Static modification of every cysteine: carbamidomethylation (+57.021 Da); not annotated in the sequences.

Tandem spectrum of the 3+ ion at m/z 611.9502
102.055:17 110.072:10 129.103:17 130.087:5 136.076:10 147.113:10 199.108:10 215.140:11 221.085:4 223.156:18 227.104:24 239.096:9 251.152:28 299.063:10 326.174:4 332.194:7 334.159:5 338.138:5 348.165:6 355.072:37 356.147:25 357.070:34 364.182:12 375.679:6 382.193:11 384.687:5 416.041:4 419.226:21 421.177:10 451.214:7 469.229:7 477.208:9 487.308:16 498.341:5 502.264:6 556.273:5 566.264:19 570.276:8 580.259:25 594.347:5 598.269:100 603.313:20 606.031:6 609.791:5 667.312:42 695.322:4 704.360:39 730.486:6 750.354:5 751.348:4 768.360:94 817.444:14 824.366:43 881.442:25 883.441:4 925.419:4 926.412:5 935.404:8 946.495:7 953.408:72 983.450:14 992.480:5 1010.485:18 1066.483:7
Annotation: 598.27 -> b5, 768.36 -> y7, 953.41 -> b8, 824.37 -> b7, 667.31 -> y6, 704.36 -> y7-CH4SO, 251.15 -> b2, 881.44 -> y8, 356.15 -> internal-EPE, 580.26 -> b5-H2O, 227.10 -> internal-EP, 419.23 -> y4, 603.31 -> y6-CH4SO, 566.26 -> y5, 223.16 -> a2, 1010.49 -> y9, 102.06 -> imm E, 129.10 -> y1-H2O, 817.44 -> y8-CH4SO, 364.18 -> b3-H2O, 215.14 -> internal-IT, 382.19 -> b3, 110.07 -> imm H, 147.11 -> y1, 199.11 -> internal-EP-CO, 477.21 -> b8++, 935.40 -> b8-H2O, 570.28 -> a5, 946.50 -> y9-CH4SO, 451.21 -> b4-H2O, 332.19 -> y3, 469.23 -> b4, 502.26 -> y5-CH4SO, 375.68 -> y7-H2O++, 348.17 -> b6++, 338.14 -> internal-EPE-H2O, 130.09 -> y1-NH3, 384.69 -> y7++, 609.79 -> y11-H2O++, 992.48 -> y9-H2O, 334.16 -> y6++, 750.35 -> y7-H2O, 925.42 -> a8, 695.32 -> b6
Interpretation: HIMSEPEEITTM[+15.9949]SGQK
Assignment confidence: 99%
Modified residues: oxidation on M12
Chemical formula: C75H124N20O29S2
Monoisotopic mass: 1832.8285 Da
Precursor error: +0.2 ppm
Bond coverage: 13 of 15
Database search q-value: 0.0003
Observed mass: 1832.829 Da

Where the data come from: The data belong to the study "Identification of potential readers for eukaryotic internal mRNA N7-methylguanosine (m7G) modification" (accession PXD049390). The sample was sourced from Homo sapiens. The protease used was trypsin. Measurements were performed with Orbitrap Fusion Lumos as the instrument.